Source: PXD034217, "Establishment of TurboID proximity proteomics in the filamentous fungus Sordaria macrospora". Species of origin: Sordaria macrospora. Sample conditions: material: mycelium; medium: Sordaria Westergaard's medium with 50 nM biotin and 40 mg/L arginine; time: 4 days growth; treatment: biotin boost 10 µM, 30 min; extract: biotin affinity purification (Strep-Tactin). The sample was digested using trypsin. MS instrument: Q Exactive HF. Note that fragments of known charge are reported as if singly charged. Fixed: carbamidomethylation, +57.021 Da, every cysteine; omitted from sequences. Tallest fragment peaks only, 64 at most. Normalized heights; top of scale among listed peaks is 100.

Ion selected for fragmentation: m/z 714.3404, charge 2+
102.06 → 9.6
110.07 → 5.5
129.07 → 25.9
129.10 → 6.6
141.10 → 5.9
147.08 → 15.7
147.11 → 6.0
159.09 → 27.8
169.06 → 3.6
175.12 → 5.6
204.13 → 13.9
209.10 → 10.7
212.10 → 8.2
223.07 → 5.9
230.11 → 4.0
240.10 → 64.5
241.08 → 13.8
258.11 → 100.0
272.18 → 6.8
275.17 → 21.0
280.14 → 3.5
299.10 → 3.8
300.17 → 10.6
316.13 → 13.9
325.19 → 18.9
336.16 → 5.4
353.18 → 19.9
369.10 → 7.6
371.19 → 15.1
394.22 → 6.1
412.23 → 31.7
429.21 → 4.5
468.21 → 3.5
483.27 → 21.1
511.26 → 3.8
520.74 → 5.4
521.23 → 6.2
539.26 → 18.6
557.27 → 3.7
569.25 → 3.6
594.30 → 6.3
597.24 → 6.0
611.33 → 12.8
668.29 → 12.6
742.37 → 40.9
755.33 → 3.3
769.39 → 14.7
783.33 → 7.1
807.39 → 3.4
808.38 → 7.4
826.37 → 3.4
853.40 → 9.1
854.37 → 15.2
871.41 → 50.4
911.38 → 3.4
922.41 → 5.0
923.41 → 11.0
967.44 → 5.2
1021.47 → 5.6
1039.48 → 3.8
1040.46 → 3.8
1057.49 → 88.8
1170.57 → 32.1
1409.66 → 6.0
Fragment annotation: 147.11 -> y1; 204.13 -> y2; 275.17 -> y3; 412.23 -> y4; 483.27 -> y5; 611.33 -> y6; 742.37 -> y7; 871.41 -> y8; 1057.49 -> y9; 1170.57 -> y10; 258.11 -> b2; 371.19 -> b3; 557.27 -> b4; 129.10 -> y1-H2O; 394.22 -> y4-H2O; 594.30 -> y6-NH3; 853.40 -> y8-H2O; 1039.48 -> y9-H2O; 1040.46 -> y9-NH3; 520.74 -> y9-NH3++; 240.10 -> b2-H2O; 241.08 -> b2-NH3; 353.18 -> b3-H2O; 539.26 -> b4-H2O; 102.06 -> a1; 230.11 -> a2; 129.07 -> internal AG; 209.10 -> internal AH; 272.18 -> internal IW-CO; 280.14 -> internal AHA; 300.17 -> internal IW; 316.13 -> internal WE; 429.21 -> internal IWE; 110.07 -> imm. H; 159.09 -> imm. W; 521.23 -> y9-NH3++ isotope
Call: EQIWEMQAHAGK
Est. probability: 99%
Mods: none; Calculated mass: 1426.6663 Da; Cleavages seen: 10 of 11; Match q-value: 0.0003; From protein: Uncharacterized protein (SMACR_05559, A0A8S8ZTV1); Location: 159-170; Neutral mass: 1426.666 Da; Stretches of unproven order: E1-Q2